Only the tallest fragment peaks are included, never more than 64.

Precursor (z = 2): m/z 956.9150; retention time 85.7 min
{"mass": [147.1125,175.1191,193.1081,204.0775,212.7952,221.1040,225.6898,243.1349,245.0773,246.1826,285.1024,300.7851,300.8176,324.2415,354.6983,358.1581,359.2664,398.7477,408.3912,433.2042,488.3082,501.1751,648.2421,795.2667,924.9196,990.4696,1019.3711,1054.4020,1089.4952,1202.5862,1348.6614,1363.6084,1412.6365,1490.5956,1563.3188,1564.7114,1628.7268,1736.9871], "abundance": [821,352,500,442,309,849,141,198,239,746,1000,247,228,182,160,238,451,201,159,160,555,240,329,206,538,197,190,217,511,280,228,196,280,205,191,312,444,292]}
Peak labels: 147.1125 (y1) | 221.1040 (b2-64) | 246.1826 (y2) | 285.1024 (b2) | 358.1581 (int(LDE)) | 359.2664 (y3) | 488.3082 (y4) | 501.1751 (b4) | 648.2421 (b5) | 795.2667 (b6) | 924.9196 (precursor-64^2) | 1019.3711 (b8-64) | 1348.6614 (y11-64) | 1412.6365 (y11) | 1628.7268 (y13)
Sequences that fit:
  HM(+15.99)SEFM(+15.99)QC(+57.02)NLDELVK: 99%
Chemical formula: C79H125N21O28S3
Theoretical neutral mass: 1911.8165 Da
Backbone bonds with an ion: 8 of 14
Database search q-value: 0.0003
Protein match: Proteasome subunit alpha type-1 (Psma1, P18420)
Residues: 175-189
Neutral mass: 1911.815 Da
Order not shown by the fragments: H1-M2, S3-E4, Q7-D11

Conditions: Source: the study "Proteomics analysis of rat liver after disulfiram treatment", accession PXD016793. Sample organism: Rattus norvegicus. The sample: strain: Sprague-Dawley; material: liver; treatment: disulfiram; dose: 100 mg/kg body weight; medium: standard diet; time: 12 weeks. Digested with trypsin. Mass spectrometer: Q Exactive. Fragmentation method: HCD.